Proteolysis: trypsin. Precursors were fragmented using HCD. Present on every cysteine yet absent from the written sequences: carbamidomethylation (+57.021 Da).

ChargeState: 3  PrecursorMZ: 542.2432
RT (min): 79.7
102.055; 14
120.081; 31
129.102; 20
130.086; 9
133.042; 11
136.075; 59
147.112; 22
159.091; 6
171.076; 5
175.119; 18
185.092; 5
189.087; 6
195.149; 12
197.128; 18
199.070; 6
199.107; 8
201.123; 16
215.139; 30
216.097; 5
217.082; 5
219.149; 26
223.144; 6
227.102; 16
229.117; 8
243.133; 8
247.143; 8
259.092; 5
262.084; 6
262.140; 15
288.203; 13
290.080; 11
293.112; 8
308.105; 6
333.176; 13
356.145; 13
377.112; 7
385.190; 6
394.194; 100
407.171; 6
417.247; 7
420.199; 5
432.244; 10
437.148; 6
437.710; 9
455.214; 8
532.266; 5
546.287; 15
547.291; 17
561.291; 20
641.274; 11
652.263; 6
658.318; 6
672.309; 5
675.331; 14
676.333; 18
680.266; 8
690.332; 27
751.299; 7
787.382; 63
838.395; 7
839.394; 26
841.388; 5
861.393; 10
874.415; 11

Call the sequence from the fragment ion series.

Taking the precursor at m/z 542.2432 with its charge of 3+, we get a neutral mass of 1623.708 Da.

For the y series, read from the C-terminus and start from water plus a proton (19.018):
y1 147.112: +128.094 = K
y2 262.140: +115.028 = D
y3 333.176: +71.036 = A
y4 432.244: +99.068 = V
y5 561.291: +129.047 = E
y6 690.332: +129.041 = E
y7 787.382: +97.050 = P
y8 874.415: +87.033 = S
From: last y ion; to: whole peptide (MH+); difference: 750.30 = an unresolved gap

We read the b series from the N-terminus, starting from a proton (1.007):
b2 247.143: +246.136 = a gap that could be F + V
b3 407.171: +160.028 = C(+57.02)
b? 680.266: +273.095 = a gap that could be C(+57.02) + L/I, or S + W
b? 751.299: +71.033 = A

Partial sequence: {246.136}C{273.095}ASPEEVADK.

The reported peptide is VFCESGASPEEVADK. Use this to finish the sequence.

246.136 = VF (calculated 246.137)
273.095 = ESG (calculated 273.096)
Whole peptide: calculated 1623.709 Da, measured 1623.708.

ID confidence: 99%
Annotated peaks:
* 147.112 = y1
* 262.140 = y2
* 333.176 = y3
* 432.244 = y4
* 561.291 = y5
* 690.332 = y6
* 787.382 = y7
* 394.194 = y7++
* 874.415 = y8
* 437.710 = y8++
* 247.143 = b2
* 407.171 = b3
* 680.266 = b6
* 751.299 = b7
* 129.102 = y1-H2O
* 130.086 = y1-NH3
* 385.190 = y7-H2O++
* 219.149 = a2
* 185.092 = int SP
* 189.087 = int ES-CO
* 199.070 = int ES-H2O
* 199.107 = int PE-CO
* 201.123 = int EV-CO
* 216.097 = int SGA
* 217.082 = int ES
* 227.102 = int PE
* 229.117 = int EV
* 259.092 = int EE
* 262.084 = int CE-CO
* 290.080 = int CE
* 308.105 = int FC
* 356.145 = int PEE
* 377.112 = int CES
* 437.148 = int FCE
* 455.214 = int PEEV
* 641.274 = int PEEVAD
* 102.055 = E immonium
* 120.081 = F immonium
* 133.042 = C(cam) immonium